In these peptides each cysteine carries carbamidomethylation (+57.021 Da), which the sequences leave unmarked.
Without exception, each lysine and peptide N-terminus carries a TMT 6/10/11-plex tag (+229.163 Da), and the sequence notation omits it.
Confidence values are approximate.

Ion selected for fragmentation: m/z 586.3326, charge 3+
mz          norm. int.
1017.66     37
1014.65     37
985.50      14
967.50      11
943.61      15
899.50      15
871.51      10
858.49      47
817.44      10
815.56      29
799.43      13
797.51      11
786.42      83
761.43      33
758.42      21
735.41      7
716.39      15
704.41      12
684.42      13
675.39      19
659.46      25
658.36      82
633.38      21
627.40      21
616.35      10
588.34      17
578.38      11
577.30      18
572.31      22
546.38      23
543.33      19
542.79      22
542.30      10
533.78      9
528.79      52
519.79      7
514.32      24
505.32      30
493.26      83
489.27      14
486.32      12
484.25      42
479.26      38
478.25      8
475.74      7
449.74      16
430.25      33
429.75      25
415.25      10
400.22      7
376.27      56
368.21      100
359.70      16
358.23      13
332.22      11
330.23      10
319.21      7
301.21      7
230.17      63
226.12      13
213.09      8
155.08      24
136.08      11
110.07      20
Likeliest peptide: AELDQLPGAQEK - firm
Calculated mass: 1755.9773 Da; Mass error: -0.7 ppm; Intensity explained: 38%; Cleavages seen: 11 of 11; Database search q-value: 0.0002; Source protein: Broad substrate specificity ATP-binding cassette transporter ABCG2 (Abcg2, Q7TMS5); Protein's organism: Mus musculus; Neutral mass: 1755.976 Da; Residues the ladder does not order: none
What each peak is:
376.27 → y1
505.32 → y2
633.38 → y3
704.41 → y4
761.43 → y5
858.49 → y6
429.75 → y6^2+
301.21 → b1
430.25 → b2
543.33 → b3
658.36 → b4
786.42 → b5
899.50 → b6
616.35 → y3-NH3
758.42 → a5
871.51 → a6
226.12 → int. PGA
230.17 → cleaved tag

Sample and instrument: The sample material stems from Mus musculus. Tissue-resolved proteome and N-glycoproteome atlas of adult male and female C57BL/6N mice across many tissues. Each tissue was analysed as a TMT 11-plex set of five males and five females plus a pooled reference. Experimental condition: strain: C57BL/6N; sex: male and female mixed in TMT set. The proteins had been digested by trypsin. Instrument = Orbitrap Exploris 240; fragmentation = HCD.